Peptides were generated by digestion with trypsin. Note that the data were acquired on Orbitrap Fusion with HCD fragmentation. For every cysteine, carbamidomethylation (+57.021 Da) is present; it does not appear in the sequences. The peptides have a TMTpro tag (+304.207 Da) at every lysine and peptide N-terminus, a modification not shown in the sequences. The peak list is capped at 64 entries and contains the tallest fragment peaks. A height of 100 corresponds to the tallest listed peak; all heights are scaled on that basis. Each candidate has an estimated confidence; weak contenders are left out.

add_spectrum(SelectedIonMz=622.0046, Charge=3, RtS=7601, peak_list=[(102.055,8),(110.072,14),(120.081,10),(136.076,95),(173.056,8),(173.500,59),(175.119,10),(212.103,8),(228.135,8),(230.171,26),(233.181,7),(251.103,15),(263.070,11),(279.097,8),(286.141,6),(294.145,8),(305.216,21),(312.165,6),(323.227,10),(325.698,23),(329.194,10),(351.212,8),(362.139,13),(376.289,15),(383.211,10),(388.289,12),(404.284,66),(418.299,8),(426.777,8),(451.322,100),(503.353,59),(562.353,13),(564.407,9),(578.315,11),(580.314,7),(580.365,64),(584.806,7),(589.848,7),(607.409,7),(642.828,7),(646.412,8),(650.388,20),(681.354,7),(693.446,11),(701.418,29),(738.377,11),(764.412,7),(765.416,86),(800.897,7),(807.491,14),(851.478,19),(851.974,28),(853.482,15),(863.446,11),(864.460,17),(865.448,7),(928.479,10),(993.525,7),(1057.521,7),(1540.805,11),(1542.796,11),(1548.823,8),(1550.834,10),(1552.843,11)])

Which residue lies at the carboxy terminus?
That is lysine (K).

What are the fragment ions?
451.322 (y1) | 580.365 (y2) | 693.446 (y3) | 807.491 (y4) | 404.284 (b1) | 503.353 (b2) | 650.388 (b3) | 765.416 (b4) | 928.479 (b5) | 1057.521 (b6) | 562.353 (y2-H2O) | 701.418 (b4-CH4SO) | 993.525 (b6-CH4SO) | 376.289 (a1) | 228.135 (int NL) | 251.103 (int DY-CO) | 263.070 (int M(ox)D) | 279.097 (int DY) | 362.139 (int VM(ox)D) | 102.055 (imm. E) | 136.076 (imm. Y) | 305.216 (tag ion)

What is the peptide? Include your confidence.
VVM(ox)DYENLEK (secure, 99%)

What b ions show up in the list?
b1, b2, b3, b4, b5 and b6.

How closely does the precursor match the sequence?
The m/z should be 622.0054 in theory, so the error is -1.4 ppm.

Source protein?
Purine nucleoside phosphorylase (Pnp, P23492), residues 245 to 254; number of other genes with the same peptide: 1.